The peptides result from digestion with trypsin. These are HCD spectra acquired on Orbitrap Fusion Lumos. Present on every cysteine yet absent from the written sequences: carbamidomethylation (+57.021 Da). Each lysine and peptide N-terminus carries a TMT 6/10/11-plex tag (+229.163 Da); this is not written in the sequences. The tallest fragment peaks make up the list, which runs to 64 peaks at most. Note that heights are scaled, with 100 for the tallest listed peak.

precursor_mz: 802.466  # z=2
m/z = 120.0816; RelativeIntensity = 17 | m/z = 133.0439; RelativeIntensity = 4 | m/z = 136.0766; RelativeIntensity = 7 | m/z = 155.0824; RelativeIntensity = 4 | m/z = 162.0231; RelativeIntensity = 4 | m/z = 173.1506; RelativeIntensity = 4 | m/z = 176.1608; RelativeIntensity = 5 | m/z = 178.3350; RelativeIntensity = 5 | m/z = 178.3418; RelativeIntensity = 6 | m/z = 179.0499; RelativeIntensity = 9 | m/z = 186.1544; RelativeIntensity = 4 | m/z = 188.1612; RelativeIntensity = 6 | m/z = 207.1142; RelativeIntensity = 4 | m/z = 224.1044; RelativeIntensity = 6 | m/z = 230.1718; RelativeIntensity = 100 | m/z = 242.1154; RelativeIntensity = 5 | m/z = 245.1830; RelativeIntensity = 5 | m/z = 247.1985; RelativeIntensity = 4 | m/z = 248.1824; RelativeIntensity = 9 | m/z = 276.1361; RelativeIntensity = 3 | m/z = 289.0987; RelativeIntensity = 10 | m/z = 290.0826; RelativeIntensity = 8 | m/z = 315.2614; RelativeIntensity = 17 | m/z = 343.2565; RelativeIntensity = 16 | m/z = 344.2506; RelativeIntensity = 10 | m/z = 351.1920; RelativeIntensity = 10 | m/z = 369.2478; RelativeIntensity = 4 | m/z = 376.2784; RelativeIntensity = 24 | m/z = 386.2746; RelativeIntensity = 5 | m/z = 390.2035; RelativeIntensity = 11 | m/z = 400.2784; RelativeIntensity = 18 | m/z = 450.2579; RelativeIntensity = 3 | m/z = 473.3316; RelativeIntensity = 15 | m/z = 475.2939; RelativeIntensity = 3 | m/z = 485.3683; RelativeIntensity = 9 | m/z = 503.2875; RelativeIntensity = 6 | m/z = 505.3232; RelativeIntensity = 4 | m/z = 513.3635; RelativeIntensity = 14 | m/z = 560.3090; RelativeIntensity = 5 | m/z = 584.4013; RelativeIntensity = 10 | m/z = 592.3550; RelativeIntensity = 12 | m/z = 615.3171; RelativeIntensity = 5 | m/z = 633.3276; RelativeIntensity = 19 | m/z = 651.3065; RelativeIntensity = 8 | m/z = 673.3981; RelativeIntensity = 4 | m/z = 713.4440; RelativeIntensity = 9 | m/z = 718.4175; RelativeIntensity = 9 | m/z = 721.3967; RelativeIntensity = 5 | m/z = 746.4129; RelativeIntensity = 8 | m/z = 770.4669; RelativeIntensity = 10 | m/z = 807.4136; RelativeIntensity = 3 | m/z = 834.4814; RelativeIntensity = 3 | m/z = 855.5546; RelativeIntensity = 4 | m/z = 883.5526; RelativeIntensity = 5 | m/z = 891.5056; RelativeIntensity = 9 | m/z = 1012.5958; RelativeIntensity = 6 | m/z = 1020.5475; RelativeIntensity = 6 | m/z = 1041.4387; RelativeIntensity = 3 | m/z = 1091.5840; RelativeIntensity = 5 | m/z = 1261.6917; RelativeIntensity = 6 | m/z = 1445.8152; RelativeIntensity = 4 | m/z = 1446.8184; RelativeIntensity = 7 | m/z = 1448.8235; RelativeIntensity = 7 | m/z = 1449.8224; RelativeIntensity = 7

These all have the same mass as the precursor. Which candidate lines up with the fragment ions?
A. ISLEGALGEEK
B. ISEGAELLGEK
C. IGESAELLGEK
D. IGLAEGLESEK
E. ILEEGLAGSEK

Select D (IGLAEGLESEK). Matched b and y ions by option: 4 for A, 4 for B, 5 for C, 17 for D and 6 for E.

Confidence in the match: very high, 99%
Identified fragments: 230.1718: cleaved tag | 315.2614: a1 | 343.2565: b1 | 376.2784: y1 | 400.2784: b2 | 485.3683: a3 | 505.3232: y2 | 513.3635: b3 | 584.4013: b4 | 592.3550: y3 | 713.4440: b5 | 721.3967: y4 | 770.4669: b6 | 834.4814: y5 | 855.5546: a7 | 883.5526: b7 | 891.5056: y6 | 1012.5958: b8 | 1020.5475: y7 | 1091.5840: y8 | 1261.6917: y10